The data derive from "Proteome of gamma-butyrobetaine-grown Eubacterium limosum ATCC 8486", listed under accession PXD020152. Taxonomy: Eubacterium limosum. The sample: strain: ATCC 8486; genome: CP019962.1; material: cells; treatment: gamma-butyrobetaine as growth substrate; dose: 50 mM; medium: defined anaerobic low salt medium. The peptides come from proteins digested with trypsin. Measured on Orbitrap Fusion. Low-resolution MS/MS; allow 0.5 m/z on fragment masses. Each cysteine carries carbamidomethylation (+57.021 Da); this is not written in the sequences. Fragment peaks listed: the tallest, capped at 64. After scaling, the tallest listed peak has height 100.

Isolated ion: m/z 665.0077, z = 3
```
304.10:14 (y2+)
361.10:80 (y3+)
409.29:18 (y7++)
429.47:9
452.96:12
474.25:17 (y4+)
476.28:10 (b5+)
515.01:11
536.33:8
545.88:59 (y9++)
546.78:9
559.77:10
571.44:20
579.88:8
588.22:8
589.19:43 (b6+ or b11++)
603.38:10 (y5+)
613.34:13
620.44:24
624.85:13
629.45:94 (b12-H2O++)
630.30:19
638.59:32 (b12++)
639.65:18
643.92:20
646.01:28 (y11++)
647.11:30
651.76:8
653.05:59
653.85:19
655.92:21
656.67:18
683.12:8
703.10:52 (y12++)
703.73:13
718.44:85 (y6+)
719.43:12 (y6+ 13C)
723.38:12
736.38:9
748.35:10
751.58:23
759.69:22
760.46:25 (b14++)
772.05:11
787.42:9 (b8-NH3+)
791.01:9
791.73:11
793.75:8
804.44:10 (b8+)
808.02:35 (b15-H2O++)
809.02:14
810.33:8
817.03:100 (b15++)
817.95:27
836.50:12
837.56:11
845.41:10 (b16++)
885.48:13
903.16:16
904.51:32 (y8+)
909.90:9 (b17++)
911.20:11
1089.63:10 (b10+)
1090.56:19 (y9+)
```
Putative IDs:
1) GGTFLLNTVWSVDELGER, very high
Formula: C89H137N23O29
Monoisotopic mass: 1991.9953 Da
Mass error: +3.0 ppm
Explained intensity: 57%
Cleavages seen: 13 of 17
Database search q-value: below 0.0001
From protein: Pyruvate:ferredoxin oxidoreductase (nifJ, A0AAC9W427)
Residues: 506-523
Organism: Eubacterium limosum
Measured neutral mass: 1992.001 Da
Order taken from the database: G1-L5